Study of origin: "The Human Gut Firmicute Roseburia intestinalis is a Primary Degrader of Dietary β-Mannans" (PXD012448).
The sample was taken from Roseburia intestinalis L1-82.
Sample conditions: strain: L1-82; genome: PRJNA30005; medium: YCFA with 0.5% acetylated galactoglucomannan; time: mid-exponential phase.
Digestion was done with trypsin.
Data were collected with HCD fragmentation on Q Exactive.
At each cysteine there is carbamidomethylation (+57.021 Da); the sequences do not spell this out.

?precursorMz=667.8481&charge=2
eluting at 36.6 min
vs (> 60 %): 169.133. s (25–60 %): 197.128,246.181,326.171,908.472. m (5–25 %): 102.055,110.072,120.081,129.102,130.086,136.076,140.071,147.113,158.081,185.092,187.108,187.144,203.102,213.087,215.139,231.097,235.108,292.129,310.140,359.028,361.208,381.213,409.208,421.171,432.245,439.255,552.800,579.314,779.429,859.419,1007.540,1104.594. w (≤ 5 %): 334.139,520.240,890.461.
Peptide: ETPVEISFADVK
Match confidence: high, 99%
Alternatives: none found
Modifications: none
Chemical formula: C60H95N13O21
Precursor mass error: +3.8 ppm
Explained intensity: 82%
Bonds covered: 9 of 11
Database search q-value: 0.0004
Protein's organism: Roseburia intestinalis
Ions assigned:
ion	m/z
int PV-CO	169.133
int PV	197.128
y8	908.472
int PVE	326.171
y2	246.181
y1-H2O	129.102
y10(2+)	552.800
y7	779.429
y1	147.113
a2	203.102
y9	1007.540
immonium F	120.081
y10	1104.594
b2-H2O	213.087
b3-H2O	310.140
int SFAD	421.171
y5	579.314
b2	231.097
y1-NH3	130.086
int PVEI	439.255
y4	432.245
b4-H2O	409.208
y3	361.208
y7-H2O(2+)	381.213
a1	102.055
int SF	235.108
int FAD	334.139
y8-H2O	890.461